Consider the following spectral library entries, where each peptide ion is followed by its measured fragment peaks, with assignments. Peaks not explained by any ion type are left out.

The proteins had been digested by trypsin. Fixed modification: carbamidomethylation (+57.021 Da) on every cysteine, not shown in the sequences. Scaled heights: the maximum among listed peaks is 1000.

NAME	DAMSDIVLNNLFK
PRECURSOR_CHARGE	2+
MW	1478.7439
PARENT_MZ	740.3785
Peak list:
pk 104.053 997 (M immonium) | pk 120.081 771 (F immonium) | pk 129.102 576 (y(1)-H2O) | pk 130.086 126 (y(1)-NH3) | pk 147.113 337 (y(1)) | pk 159.076 470 (a(2)) |
pk 187.071 762 (b(2)) | pk 200.139 363 (int(LN-CO)) | pk 228.134 202 (int(LN)) | pk 294.180 327 (y(2)) | pk 316.149 114 (int(SDI)) | pk 318.111 427 (b(3)) |
pk 334.106 370 (int(MSD)) | pk 342.176 143 (int(LNN)) | pk 405.144 103 (b(4)) | pk 502.160 143 (b(5)-H2O) | pk 520.170 135 (b(5)) | pk 521.308 349 (y(4)) |
pk 635.351 603 (y(5)) | pk 748.434 847 (y(6)) | pk 847.502 1000 (y(7)) | pk 960.584 329 (y(8)) | pk 1075.610 376 (y(9)) | pk 1162.646 577 (y(10))
Est. probability: 99%

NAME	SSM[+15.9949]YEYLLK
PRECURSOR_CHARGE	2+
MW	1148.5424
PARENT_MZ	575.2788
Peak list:
pk 102.055 275 (E immonium) | pk 129.102 1000 (y(1)-H2O) | pk 130.086 494 (y(1)-NH3) | pk 136.075 601 (Y immonium) | pk 147.076 360 (a(2)) | pk 147.112 968 (y(1)) |
pk 175.071 183 (b(2)) | pk 242.185 59 (y(2)-H2O) | pk 260.196 504 (y(2)) | pk 322.106 66 (b(3)) | pk 373.280 188 (y(3)) | pk 406.197 123 (int(EYL)) |
pk 440.147 91 (int(M[+15.9949]YE)) | pk 456.176 279 (int(YEY)) | pk 536.344 347 (y(4)) | pk 543.277 147 (prec-CH4SO^2) | pk 569.260 109 (int(YEYL)) | pk 603.210 107 (int(M[+15.9949]YEY)) |
pk 665.384 370 (y(5)) | pk 826.359 110 (b(7)-CH4SO) | pk 828.448 941 (y(6)) | pk 911.481 213 (y(7)-CH4SO) | pk 975.479 179 (y(7))
Est. probability: 99%

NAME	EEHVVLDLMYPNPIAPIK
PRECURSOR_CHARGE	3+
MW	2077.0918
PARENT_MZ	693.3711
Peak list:
pk 104.053 74 (M immonium) | pk 110.072 51 (H immonium) | pk 129.102 163 (y(1)-H2O) | pk 130.086 86 (y(1)-NH3) | pk 136.076 1000 (Y immonium) | pk 147.113 156 (y(1)) |
pk 183.149 91 (int(PI-CO)) | pk 184.108 57 (int(PN-CO)) | pk 185.128 42 (int(IA)) | pk 201.123 81 (int(LD-CO)) | pk 211.144 64 (int(PI)) | pk 212.103 225 (int(PN)) |
pk 229.118 47 (int(LD)) | pk 282.182 78 (int(PIA)) | pk 357.250 202 (y(3)) | pk 396.151 78 (b(3)) | pk 422.239 47 (int(PNPI)) | pk 425.263 103 (y(8)^2) |
pk 428.287 130 (y(4)) | pk 493.278 85 (int(PNPIA)) | pk 495.219 134 (b(4)) | pk 594.287 126 (b(5)) | pk 638.423 375 (y(6)) | pk 707.371 93 (b(6)) |
pk 752.465 71 (y(7)) | pk 804.386 60 (b(7)-H2O) | pk 822.399 300 (b(7)) | pk 849.519 388 (y(8)) | pk 900.945 85 (b(16)-H2O^2) | pk 907.485 42 (a(8)) |
pk 935.484 291 (b(8)) | pk 1012.584 63 (y(9)) | pk 1066.523 138 (b(9))
Est. probability: 99%

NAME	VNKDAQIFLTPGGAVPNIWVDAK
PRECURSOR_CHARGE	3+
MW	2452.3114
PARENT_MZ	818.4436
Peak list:
pk 120.081 350 (F immonium) | pk 129.102 119 (y(1)-H2O) | pk 130.086 53 (y(1)-NH3) | pk 147.113 82 (y(1)) | pk 155.081 58 (int(PG)) | pk 199.108 62 (int(TP)) |
pk 200.139 54 (y(2)-H2O) | pk 201.123 62 (y(2)-NH3) | pk 212.103 223 (int(PN)) | pk 215.139 128 (int(LT)) | pk 218.149 141 (y(2)) | pk 233.164 105 (int(IF-CO)) |
pk 261.159 115 (int(IF)) | pk 283.139 407 (int(PGGA)) | pk 325.186 119 (b(3)-NH3) | pk 333.175 67 (y(3)) | pk 382.208 251 (int(AVPN)) | pk 432.245 73 (y(4)) |
pk 471.754 64 (y(8)^2) | pk 511.266 68 (int(PNIW)) | pk 565.813 51 (b(10)^2) | pk 610.334 78 (int(PNIWV)) | pk 618.323 114 (y(5)) | pk 656.334 74 (b(6)) |
pk 662.355 194 (y(13)^2) | pk 725.360 112 (int(PNIWVD)) | pk 731.408 62 (y(6)) | pk 769.418 194 (b(7)) | pk 845.442 47 (y(7)) | pk 916.488 118 (b(8)) |
pk 942.502 1000 (y(8)) | pk 1029.576 65 (b(9)) | pk 1041.573 101 (y(9)) | pk 1112.604 97 (y(10)) | pk 1130.619 124 (b(10)) | pk 1169.634 59 (y(11)) |
pk 1226.650 127 (y(12)) | pk 1323.701 347 (y(13))
Est. probability: 99%